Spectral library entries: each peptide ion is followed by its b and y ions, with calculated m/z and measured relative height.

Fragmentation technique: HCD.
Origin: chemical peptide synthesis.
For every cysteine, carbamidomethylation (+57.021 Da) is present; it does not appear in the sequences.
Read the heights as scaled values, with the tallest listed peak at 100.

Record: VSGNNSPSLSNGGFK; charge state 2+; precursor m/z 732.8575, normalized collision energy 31
906.468 [100] y9, 993.500 [31] y10,
609.299 [27] y6, 147.113 [20] y1,
809.415 [17] y8, 187.108 [15] b2,
722.383 [13] y7, 1107.543 [12] y11,
522.267 [12] y5, 408.224 [10] y4,
358.172 [7] b4, 472.215 [7] b5,
351.203 [7] y3, 559.247 [7] b6,
244.129 [6] b3, 294.181 [6] y2,
1278.607 [5] y13, 453.738 [4] y9^2+,
683.323 [4] y14^2+, 554.275 [3] y11^2+,
1221.586 [3] y12, 743.332 [1] b8,
1114.512 [1] b12

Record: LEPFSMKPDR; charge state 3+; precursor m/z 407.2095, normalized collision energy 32
489.247 [100] y8^2+, 387.199 [65] y3,
733.366 [58] y6, 175.119 [51] y1,
243.134 [43] b2, 367.187 [39] y6^2+,
440.721 [26] y7^2+, 646.334 [18] y5,
515.294 [17] y4, 880.435 [16] y7,
258.150 [9] y4^2+, 194.103 [8] y3^2+,
290.146 [7] y2, 574.287 [1] b5,
523.255 [1] b9^2+, 553.769 [1] y9^2+,
705.328 [1] b6, 323.671 [1] y5^2+

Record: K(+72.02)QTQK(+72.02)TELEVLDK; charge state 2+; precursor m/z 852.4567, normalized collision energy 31
423.234 [100] y7^2+, 329.182 [37] b2,
375.224 [30] y3, 946.509 [22] y8,
1375.731 [22] y11, 603.335 [21] y5,
147.113 [21] y1, 665.348 [17] b10^2+,
430.230 [17] b3, 262.140 [16] y2,
474.292 [13] y4, 1146.625 [11] y9,
845.461 [10] y7, 551.293 [6] b8^2+,
716.419 [5] y6, 558.288 [5] b4,
1274.684 [4] y10, 758.404 [4] b5,
988.495 [3] b7, 1230.621 [2] b9,
688.369 [2] y11^2+, 1503.790 [1] y12,
494.751 [1] b7^2+

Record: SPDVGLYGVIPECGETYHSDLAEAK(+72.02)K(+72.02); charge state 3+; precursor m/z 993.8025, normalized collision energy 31
300.119 [100] b3, 110.071 [75] y1^2+,
399.187 [53] b4, 569.293 [30] b6,
185.092 [30] b2, 888.446 [29] b9,
456.209 [27] b5, 1305.632 [26] y10,
732.356 [22] b7, 1001.530 [16] b10,
918.478 [13] y7, 1088.978 [10] b20^2+,
1096.015 [9] y18^2+, 503.259 [8] y8^2+,
1752.775 [7] y14, 1406.680 [6] y11,
789.378 [6] b8, 219.134 [4] y1,
1535.722 [4] y12, 1245.560 [3] b23^2+,
1098.583 [2] b11, 1674.768 [2] b16

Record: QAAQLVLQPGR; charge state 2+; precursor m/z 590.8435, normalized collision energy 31
175.119 [100] y1, 200.103 [60] b2,
570.336 [45] y5, 457.252 [40] y4,
782.488 [38] y7, 669.404 [37] y6,
910.547 [34] y8, 981.584 [31] y9,
329.193 [23] y3, 271.140 [23] b3,
455.777 [8] y8^2+, 232.140 [3] y2,
491.296 [3] y9^2+, 1052.621 [2] y10,
335.206 [2] y6^2+

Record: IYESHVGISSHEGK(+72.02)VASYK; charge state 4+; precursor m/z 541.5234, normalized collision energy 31
147.113 [100] y1, 277.155 [7] b2,
684.001 [7] y18^3+, 717.865 [7] y13^2+,
767.399 [6] y14^2+, 879.444 [5] y16^2+,
557.621 [5] y15^3+, 824.451 [4] y7,
310.176 [4] y2, 404.200 [3] b11^3+,
545.780 [3] y9^2+, 567.314 [2] y5,
468.245 [2] y4, 629.646 [2] y17^3+,
422.210 [2] y11^3+, 397.208 [1] y3,
365.182 [1] b6^2+, 537.267 [1] b10^2+,
698.828 [1] b13^2+, 618.639 [1] b17^3+,
798.886 [1] b14^2+, 835.928 [1] y15^2+,
672.994 [1] b18^3+, 1264.617 [1] y11,
630.288 [1] b5, 493.229 [1] b4,
199.108 [1] y3^2+, 943.966 [1] y17^2+,
786.378 [1] b7, 532.927 [1] b14^3+,
447.214 [1] b12^3+, 284.160 [1] y5^2+,
364.189 [1] y9^3+, 466.221 [1] b13^3+,
899.462 [1] b8, 848.420 [1] b15^2+

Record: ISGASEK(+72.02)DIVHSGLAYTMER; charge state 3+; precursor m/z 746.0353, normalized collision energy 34
1164.547 [100] y10, 1027.488 [71] y9,
1062.007 [57] y19^2+, 1263.615 [46] y11,
954.462 [38] y16^2+, 940.456 [35] y8,
201.123 [32] b2, 1018.491 [24] y18^2+,
846.425 [23] y14^2+, 175.119 [23] y1,
770.350 [22] y6, 745.373 [19] b7,
1491.726 [18] y13, 582.777 [16] y10^2+,
699.313 [14] y5, 536.250 [14] y4,
910.946 [13] y15^2+, 1376.699 [12] y12,
258.145 [11] b3, 883.434 [9] y7,
989.981 [8] y17^2+, 1691.842 [6] y14,
860.400 [6] b8, 688.853 [5] y12^2+,
329.182 [5] b4, 545.257 [5] b6,
435.202 [5] y3, 304.162 [3] y2,
632.311 [3] y11^2+, 514.247 [2] y9^2+

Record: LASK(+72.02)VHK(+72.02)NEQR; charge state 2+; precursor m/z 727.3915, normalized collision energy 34
883.438 [100] y6, 746.379 [44] y5,
982.506 [42] y7, 635.331 [33] y9^2+,
303.178 [28] y2, 546.263 [27] y4,
442.223 [20] y6^2+, 1269.655 [17] y9,
670.849 [17] y10^2+, 175.119 [14] y1,
185.128 [14] b2, 708.404 [10] b6,
591.815 [9] y8^2+, 472.277 [8] b4,
1182.623 [7] y8, 908.520 [5] b7,
432.220 [5] y3, 1151.605 [5] b9,
571.345 [5] b5, 491.757 [5] y7^2+,
1340.692 [3] y10, 1022.563 [2] b8,
1279.664 [2] b10, 272.160 [1] b3

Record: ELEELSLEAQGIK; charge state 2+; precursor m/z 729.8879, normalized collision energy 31
845.473 [100] y8, 147.113 [92] y1,
645.357 [75] y6, 243.134 [58] b2,
372.177 [58] b3, 758.441 [51] y7,
958.557 [41] y9, 516.314 [41] y5,
501.219 [34] b4, 260.197 [32] y2,
317.218 [29] y3, 1087.599 [22] y10,
1216.642 [11] y11, 445.277 [9] y4,
608.825 [5] y11^2+, 423.240 [3] y8^2+,
943.462 [2] b8, 1014.499 [2] b9

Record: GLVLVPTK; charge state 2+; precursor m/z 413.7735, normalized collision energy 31
345.213 [100] y3, 171.113 [49] b2,
557.366 [47] y5, 656.434 [42] y6,
444.282 [29] y4, 147.113 [18] y1,
270.181 [12] b3, 248.160 [5] y2,
328.721 [4] y6^2+, 383.265 [2] b4,
222.644 [1] y4^2+, 482.334 [1] b5

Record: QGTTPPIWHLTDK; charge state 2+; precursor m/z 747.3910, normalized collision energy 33
1106.599 [100] y9, 553.803 [50] y9^2+,
1009.547 [37] y8, 799.410 [19] y6,
613.330 [19] y5, 363.187 [13] y3,
186.087 [12] b2, 1207.647 [11] y10,
505.277 [10] y8^2+, 476.271 [9] y4,
287.135 [9] b3, 147.113 [8] y1,
262.140 [8] y2, 912.494 [7] y7,
388.183 [4] b4, 1308.695 [4] y11,
1365.716 [4] y12, 881.452 [2] b8,
485.235 [1] b5, 674.338 [1] b12^2+,
604.327 [1] y10^2+, 1347.669 [1] b12,
695.372 [1] b7, 683.362 [1] y12^2+,
1131.595 [1] b10, 1018.510 [1] b9

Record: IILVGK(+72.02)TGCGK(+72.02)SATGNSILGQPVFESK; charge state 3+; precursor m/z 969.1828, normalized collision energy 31
706.377 [100] y6, 891.457 [50] y8,
227.175 [47] b2, 340.259 [36] b3,
1004.541 [31] y9, 147.113 [28] y1,
834.436 [18] y7, 234.145 [17] y2,
510.256 [17] y4, 854.535 [13] b8,
1375.722 [13] y13, 439.328 [13] b4,
688.364 [12] y13^2+, 559.316 [11] y10^2+,
1234.110 [11] y23^2+, 363.187 [8] y3,
1117.625 [6] y10, 696.465 [5] b6,
794.424 [5] b15^2+, 765.913 [4] b14^2+,
1071.587 [3] b10, 1340.187 [3] y25^2+

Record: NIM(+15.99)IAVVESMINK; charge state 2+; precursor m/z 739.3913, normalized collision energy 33
147.113 [100] y1, 261.156 [85] y2,
228.134 [83] b2, 488.254 [29] b4,
505.280 [28] y4, 375.170 [22] b3,
559.291 [19] b5, 886.470 [18] b8,
658.359 [9] b6